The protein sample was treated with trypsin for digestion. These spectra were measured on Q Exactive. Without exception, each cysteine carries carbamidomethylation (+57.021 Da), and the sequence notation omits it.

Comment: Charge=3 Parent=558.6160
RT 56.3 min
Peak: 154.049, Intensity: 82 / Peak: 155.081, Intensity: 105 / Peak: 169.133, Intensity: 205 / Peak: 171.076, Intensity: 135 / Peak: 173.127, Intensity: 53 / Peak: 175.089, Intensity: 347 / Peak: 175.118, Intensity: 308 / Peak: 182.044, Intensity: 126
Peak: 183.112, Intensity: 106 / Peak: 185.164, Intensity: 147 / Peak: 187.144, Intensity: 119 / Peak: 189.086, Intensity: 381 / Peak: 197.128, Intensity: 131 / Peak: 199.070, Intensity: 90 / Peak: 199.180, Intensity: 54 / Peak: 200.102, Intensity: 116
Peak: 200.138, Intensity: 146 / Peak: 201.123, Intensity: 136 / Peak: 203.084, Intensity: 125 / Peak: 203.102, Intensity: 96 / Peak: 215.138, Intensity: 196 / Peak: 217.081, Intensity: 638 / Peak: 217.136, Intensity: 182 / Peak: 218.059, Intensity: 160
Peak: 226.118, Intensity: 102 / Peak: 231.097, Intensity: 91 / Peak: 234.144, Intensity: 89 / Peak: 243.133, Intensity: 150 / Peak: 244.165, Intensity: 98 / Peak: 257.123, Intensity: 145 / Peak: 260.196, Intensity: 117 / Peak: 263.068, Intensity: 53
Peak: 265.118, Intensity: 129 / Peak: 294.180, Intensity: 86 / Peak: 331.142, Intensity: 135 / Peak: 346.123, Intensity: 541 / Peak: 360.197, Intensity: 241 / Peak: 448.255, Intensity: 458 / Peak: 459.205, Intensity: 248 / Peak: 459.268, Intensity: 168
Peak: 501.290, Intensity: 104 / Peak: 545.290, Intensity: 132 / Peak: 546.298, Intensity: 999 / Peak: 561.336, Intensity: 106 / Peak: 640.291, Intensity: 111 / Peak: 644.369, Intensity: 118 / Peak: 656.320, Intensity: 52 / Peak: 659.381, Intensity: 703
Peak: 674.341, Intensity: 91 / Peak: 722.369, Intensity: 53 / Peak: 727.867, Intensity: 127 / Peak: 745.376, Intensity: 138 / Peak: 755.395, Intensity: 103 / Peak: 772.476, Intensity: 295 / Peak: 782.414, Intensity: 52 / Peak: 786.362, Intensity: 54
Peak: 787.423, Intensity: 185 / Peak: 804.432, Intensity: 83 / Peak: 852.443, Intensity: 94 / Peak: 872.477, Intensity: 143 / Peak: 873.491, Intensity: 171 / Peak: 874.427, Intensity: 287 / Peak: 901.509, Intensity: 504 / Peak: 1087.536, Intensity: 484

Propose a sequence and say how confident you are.
MAQGAKPGEGGELPGFK
Confidence in the match: 0.99
Alternatives: none found

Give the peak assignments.
y2 294.180 | y4 448.255 | y5 561.336 | y8 804.432 | y11 1087.536 | b2 203.084 | b3 331.142 | b5 459.205 | y15-NH3^2+ 727.867 | a2 175.089